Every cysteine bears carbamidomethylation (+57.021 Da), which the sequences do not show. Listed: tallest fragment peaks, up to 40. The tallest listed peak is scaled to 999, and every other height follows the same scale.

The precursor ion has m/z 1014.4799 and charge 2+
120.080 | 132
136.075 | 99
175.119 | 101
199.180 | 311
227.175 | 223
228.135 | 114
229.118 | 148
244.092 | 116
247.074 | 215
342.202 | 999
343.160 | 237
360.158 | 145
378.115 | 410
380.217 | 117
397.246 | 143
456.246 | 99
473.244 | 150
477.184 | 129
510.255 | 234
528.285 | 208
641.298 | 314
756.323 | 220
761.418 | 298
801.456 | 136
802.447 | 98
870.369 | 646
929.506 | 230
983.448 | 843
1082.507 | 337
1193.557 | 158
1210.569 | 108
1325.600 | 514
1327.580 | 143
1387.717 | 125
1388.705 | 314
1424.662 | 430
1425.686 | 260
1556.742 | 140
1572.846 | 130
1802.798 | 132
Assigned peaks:
y4: 510.255
y5 +M: 641.298
y6 +D: 756.323
y7 +N: 870.369
y8 +I: 983.448
y9 +V: 1082.507
y10 +Q: 1210.569
y11 +D: 1325.600
y12 +V: 1424.662
b2 +LI: 227.175
b3 +D: 342.202
b4 +M: 473.244
y10-17: 1193.557
a2: 199.180
internal QV: 228.135
internal ID: 229.118
internal DQ: 244.092
internal DM: 247.074
internal VDQ: 343.160
internal IDM: 360.158
internal DMM: 378.115
internal DQVI: 456.246
internal DMMV: 477.184
imm(F): 120.080
Peptide: LIDMMVDQVINDMESFK (0.99)
Chemical formula: C87H142N20O29S3
Precursor error: +1.9 ppm
Backbone bonds with an ion: 12 of 16
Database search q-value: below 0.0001
Species: Staphylococcus aureus
Measured neutral mass: 2026.945 Da

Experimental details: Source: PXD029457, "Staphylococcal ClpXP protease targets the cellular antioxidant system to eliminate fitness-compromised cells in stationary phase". The sample derives from Staphylococcus aureus. Protein digestion was performed with trypsin. Which instrument? Orbitrap Fusion Lumos.